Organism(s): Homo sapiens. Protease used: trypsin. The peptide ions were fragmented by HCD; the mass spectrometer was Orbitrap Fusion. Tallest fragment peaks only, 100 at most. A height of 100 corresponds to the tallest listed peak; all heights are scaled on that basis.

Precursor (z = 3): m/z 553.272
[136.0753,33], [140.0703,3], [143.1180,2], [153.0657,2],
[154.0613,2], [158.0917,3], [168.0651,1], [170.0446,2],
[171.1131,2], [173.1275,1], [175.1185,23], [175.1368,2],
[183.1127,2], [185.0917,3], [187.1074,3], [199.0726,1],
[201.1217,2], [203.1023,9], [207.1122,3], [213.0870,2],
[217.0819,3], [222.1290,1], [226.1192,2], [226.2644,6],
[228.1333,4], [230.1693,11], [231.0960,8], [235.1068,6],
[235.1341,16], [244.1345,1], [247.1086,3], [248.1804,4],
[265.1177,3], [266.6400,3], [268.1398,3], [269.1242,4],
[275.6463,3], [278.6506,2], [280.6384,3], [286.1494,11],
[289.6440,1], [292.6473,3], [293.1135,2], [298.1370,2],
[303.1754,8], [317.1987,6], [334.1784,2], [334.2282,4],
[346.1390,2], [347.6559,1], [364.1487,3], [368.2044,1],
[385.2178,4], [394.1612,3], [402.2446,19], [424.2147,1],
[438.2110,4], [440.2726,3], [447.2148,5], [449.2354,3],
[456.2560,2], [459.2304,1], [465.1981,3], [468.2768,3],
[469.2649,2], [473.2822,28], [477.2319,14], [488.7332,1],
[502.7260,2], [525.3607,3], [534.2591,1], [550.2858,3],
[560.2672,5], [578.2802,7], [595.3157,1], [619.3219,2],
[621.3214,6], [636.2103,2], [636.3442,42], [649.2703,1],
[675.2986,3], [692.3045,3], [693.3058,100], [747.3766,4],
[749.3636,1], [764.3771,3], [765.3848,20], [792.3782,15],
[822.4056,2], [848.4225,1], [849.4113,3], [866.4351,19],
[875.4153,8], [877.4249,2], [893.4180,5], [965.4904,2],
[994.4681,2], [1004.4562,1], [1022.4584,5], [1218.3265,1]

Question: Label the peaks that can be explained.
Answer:
ion	m/z
y1 +R	175.1185
y2 +Q	303.1754
y3 +V	402.2446
y4 +A	473.2822
y5 +Y	636.3442
y6 +E	765.3848
y7 +T	866.4351
y8 +V	965.4904
b1 +[TMT6plex]-S	317.1987
b2 +C[Carbamidomethyl]	477.2319
b3 +T	578.2802
b4 +D	693.3058
b5 +V	792.3782
b6 +T	893.4180
b7 +E	1022.4584
y1-NH3	158.0917
y2-NH3	286.1494
y3-NH3	385.2178
y4-NH3	456.2560
y5-NH3	619.3219
y6-H2O	747.3766
y7-H2O	848.4225
y7-NH3	849.4113
b3-H2O	560.2672
b4-H2O	675.2986
b6-H2O	875.4153
b7-H2O	1004.4562
a2	449.2354
a3	550.2858
a5	764.3771
a7	994.4681
internal-AV-CO	143.1180
internal-AV	171.1131
internal-VT-CO	173.1275
internal-VT-H2O	183.1127
internal-TD-H2O	199.0726
internal-VT	201.1217
internal-TE-CO	203.1023
internal-YA-CO	207.1122
internal-TE-H2O	213.0870
internal-TD	217.0819
internal-VQ	228.1333
internal-TE	231.0960
internal-YA	235.1068
internal-EY-CO	265.1177
internal-EY	293.1135
internal-EYA-H2O	346.1390
internal-EYA	364.1487
internal-TEY	394.1612
internal-TEYA	465.1981
imm Y	136.0753
tag ion	230.1693

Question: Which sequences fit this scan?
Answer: [TMT6plex]-SC[Carbamidomethyl]TDVTEYAVQR (very high, 99%)

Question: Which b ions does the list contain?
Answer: b1, b2, b3, b4, b5, b6 and b7.

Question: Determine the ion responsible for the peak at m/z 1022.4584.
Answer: At m/z 1022.4584 the ion is b7, which denotes the first 7 residues (SCTDVTE), charge 1+.

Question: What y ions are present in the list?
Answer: y1, y2, y3, y4, y5, y6, y7 and y8.

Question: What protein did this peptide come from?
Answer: TRIO and F-actin-binding protein (TRIOBP, Q9H2D6), residues 1841 to 1852.